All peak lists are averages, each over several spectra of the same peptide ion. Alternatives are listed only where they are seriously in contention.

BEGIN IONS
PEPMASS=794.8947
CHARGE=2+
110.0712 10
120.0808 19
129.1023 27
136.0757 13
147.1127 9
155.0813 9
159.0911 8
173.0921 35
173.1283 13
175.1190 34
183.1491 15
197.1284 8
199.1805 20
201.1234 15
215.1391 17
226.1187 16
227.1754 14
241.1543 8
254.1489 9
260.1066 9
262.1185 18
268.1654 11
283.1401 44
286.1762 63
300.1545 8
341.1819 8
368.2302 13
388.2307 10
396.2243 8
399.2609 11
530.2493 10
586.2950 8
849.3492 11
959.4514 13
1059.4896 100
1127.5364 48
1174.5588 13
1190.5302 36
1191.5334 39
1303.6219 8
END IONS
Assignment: TALIMPICNEDVNR, probability 99%
PTMs: none
Chemical formula: C66H113N19O22S2
Calculated monoisotopic mass: 1587.7749 Da
Matched intensity: 52%
Bonds covered: 7 of 13
Protein match: Glucans biosynthesis glucosyltransferase H (mdoH, P62517)
Location: 244-257
Peak annotations: 175.1190 -> y1 | 388.2307 -> y3 | 849.3492 -> y7 | 1059.4896 -> y9 | 530.2493 -> y9(2+) | 1190.5302 -> y10 | 1303.6219 -> y11 | 173.0921 -> b2 | 286.1762 -> b3 | 399.2609 -> b4 | 155.0813 -> b2-H2O | 268.1654 -> b3-H2O | 199.1805 -> internal LI-CO | 227.1754 -> internal LI | 1191.5334 -> y10 M+1

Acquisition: The sample analysed here came from Escherichia coli. The data were collected using HCD fragmentation.